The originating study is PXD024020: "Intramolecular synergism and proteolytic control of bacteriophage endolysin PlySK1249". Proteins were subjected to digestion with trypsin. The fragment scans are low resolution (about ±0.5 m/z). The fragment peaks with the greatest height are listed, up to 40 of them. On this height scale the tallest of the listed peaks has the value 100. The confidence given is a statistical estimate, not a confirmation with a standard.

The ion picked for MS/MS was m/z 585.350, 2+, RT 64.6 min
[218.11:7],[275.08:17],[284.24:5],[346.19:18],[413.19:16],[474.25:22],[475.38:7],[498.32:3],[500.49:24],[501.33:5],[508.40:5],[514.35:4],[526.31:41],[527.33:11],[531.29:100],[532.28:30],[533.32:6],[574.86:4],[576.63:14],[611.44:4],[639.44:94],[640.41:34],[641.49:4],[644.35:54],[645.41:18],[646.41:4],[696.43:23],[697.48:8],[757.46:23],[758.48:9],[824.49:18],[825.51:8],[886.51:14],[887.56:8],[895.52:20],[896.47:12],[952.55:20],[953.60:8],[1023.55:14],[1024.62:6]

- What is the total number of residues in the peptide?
  It contains 12 residues.

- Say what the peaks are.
  y2 218.11; y3 275.08; y4 346.19; y5 474.25; y6 531.29; y7 644.35; y8 757.46; y9 886.51; y10²⁺ 500.49; b3 284.24; b4 413.19; b5 526.31; b6 639.44; b7 696.43; b8 824.49; b9 895.52; b10 952.55; b11 1023.55; y6-NH3 514.35; b5-H2O 508.40; a5 498.32; a6 611.44; parent-H2O²⁺ 576.63; y5 isotope 475.38; b5 isotope 527.33; y6 isotope 532.28; b6 isotope 640.41; y7 isotope 645.41; b7 isotope 697.48; y8 isotope 758.48; b8 isotope 825.51; y9 isotope 887.56; b9 isotope 896.47; b10 isotope 953.60; b11 isotope 1024.62

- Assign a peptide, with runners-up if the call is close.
  GLLEIIGQAGAK
Probability correct: 99%
Other possibilities: none found

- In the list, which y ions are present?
  y2, y3, y4, y5, y6, y7, y8, y9 and y10.

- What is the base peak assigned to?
  Identity of m/z 531.29: y6 - the last 6 residues (GQAGAK), charge 1+.

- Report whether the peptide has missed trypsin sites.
  Count: 0.